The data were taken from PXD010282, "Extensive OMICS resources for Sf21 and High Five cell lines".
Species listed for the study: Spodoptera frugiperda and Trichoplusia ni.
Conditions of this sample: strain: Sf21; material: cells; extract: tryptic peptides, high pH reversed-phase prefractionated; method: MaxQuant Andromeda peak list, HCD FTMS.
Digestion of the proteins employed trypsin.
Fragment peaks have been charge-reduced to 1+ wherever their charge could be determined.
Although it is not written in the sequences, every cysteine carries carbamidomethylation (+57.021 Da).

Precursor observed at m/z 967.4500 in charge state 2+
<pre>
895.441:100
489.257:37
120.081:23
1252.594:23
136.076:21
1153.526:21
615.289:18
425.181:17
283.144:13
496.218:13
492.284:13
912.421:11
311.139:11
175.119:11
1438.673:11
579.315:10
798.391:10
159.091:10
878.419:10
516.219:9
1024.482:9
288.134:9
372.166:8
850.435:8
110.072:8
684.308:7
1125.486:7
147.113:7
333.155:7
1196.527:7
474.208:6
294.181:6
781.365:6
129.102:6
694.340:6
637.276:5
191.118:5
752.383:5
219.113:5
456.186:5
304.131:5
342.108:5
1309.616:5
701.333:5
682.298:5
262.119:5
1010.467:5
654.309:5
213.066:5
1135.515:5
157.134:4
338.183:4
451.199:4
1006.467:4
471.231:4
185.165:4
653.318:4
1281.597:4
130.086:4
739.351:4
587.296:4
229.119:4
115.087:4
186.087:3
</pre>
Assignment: YFNAWVEEPPPDWQR
Confidence: 0.99
Modified residues: none
Formula: C92H120N22O25
Calculated mass: 1932.8795 Da
Cleavages seen: 11 of 14
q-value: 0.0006
Precursor neutral mass: 1932.885 Da
Residues the ladder does not order: Y1-F2, P11-D12, W13-Q14
Marked peaks:
* 120.081 = immonium F
* 136.076 = immonium Y
* 159.091 = immonium W
* 175.119 = y1
* 186.087 = NA internal
* 229.119 = VE internal
* 262.119 = FN internal
* 283.144 = a2
* 311.139 = b2
* 333.155 = FNA internal
* 372.166 = NAW internal
* 425.181 = b3
* 471.231 = NAWV internal
* 489.257 = y3
* 496.218 = b4
* 682.298 = b5
* 684.308 = y5-NH3
* 701.333 = y5
* 781.365 = b6
* 798.391 = y6
* 878.419 = y7-NH3
* 895.441 = y7
* 1006.467 = y8-H2O
* 1024.482 = y8
* 1135.515 = y9-H2O
* 1153.526 = y9
* 1252.594 = y10
* 1438.673 = y11